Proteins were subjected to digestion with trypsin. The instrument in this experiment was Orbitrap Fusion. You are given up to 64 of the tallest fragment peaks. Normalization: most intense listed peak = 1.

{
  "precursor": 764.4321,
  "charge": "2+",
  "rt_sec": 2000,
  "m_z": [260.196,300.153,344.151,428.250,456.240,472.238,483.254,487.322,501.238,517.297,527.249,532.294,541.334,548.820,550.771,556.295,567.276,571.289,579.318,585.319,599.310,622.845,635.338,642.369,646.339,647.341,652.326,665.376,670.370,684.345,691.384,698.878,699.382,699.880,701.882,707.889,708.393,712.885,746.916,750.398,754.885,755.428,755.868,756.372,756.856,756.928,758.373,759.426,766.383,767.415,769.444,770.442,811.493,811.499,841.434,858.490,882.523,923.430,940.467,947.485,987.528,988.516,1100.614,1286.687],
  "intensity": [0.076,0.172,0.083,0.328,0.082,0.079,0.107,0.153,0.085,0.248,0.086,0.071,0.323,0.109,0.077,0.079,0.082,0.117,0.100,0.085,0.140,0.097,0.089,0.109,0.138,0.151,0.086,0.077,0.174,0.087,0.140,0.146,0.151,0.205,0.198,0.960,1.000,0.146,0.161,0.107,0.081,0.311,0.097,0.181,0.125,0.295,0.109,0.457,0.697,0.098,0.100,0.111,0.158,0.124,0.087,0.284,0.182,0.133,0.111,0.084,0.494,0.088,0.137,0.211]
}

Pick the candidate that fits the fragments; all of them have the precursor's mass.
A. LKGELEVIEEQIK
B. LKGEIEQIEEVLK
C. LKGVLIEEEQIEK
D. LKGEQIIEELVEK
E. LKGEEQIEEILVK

A, that is, LKGELEVIEEQIK. Count the b and y ions that match: 15 for A, 10 for B, 6 for C, 5 for D and 5 for E.

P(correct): 99%
Fragment assignments:
y12++ isotope	708.393
y12++	707.889
y8+	987.528
y6+	759.426
b4+	428.250
b5+	541.334
precursor-H2O++	755.428
y7+	858.490
y4+	517.297
y11+	1286.687
y12-NH3++ isotope	699.880
b8+	882.523
b6+	670.370
int. GEL	300.153
y12-NH3++	699.382
y12-H2O++	698.878
b12++	691.384
y5+	646.339
y9+	1100.614
b7+	769.444
y11-NH3++	635.338
y2+	260.196